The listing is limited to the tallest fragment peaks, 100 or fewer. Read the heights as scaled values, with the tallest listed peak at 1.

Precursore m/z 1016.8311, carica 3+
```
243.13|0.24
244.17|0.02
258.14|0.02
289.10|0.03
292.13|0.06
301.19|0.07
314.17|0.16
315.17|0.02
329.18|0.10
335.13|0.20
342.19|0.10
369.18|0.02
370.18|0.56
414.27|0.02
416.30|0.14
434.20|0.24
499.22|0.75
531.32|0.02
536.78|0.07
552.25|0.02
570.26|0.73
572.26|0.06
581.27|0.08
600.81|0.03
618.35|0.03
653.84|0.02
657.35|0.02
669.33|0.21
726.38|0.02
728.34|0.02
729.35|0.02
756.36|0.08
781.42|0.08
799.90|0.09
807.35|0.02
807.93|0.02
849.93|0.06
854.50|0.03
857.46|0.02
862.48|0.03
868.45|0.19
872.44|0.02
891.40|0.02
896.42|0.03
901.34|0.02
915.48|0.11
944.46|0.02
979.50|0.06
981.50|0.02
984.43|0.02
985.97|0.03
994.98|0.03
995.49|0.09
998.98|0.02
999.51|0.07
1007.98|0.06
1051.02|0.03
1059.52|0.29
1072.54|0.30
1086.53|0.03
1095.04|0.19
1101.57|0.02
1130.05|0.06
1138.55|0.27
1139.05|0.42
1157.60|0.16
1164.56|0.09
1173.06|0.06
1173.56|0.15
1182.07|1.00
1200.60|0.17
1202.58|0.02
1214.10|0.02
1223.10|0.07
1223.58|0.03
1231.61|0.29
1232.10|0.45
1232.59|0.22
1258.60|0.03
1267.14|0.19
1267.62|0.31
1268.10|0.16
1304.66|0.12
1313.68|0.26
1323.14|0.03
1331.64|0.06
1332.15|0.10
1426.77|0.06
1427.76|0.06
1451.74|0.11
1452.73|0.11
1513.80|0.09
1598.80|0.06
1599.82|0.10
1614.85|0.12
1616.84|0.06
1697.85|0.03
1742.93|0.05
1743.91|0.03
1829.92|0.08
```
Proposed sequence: C[+57.0215]IIEAVSSAC[+57.0215]QSQTSILQGFSYSDLRK (99%)
PTMs: carbamidomethylation on C1 and carbamidomethylation on C10
Elemental formula: C129H210N36O45S2
Calculated mass: 3047.4692 Da
Precursor mass error: +0.7 ppm
Explained intensity: 46%
Bond coverage: 21 of 26
Protein's organism: Homo sapiens
Explained peaks: 258.14 internal-AVS, 292.13 internal-GFS, 314.17 internal-IEA, 416.30 y3+, 531.32 y4+, 536.78 y9++, 600.81 y10++, 618.35 y5+, 657.35 y11++, 781.42 y6+, 807.93 y14++, 868.45 y7+, 915.48 y16++, 979.50 y17++, 1051.02 y18-NH3++, 1059.52 y18++, 1072.54 y9+, 1086.53 y19-NH3++, 1095.04 y19++, 1130.05 y20-NH3++, 1138.55 y20++, 1139.05 y20++ isotope, 1173.06 y21-H2O++, 1173.56 y21-NH3++, 1182.07 y21++, 1200.60 y10+, 1223.10 y22-NH3++, 1231.61 y22++, 1258.60 y23-NH3++, 1267.14 y23++, 1313.68 y11+, 1323.14 y24-NH3++, 1331.64 y24++, 1332.15 y24++ isotope, 1426.77 y12+, 1427.76 y12+ isotope, 1513.80 y13+, 1614.85 y14+, 1742.93 y15+, 1829.92 y16+

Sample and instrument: The specimen is from Homo sapiens. Recorded for this sample: run type: fraction series; strain: MHCC97H; material: cells; health: hepatocellular carcinoma; method: Q Exactive, data-dependent LC-MS/MS; fraction: fraction 19. Fragmented using HCD.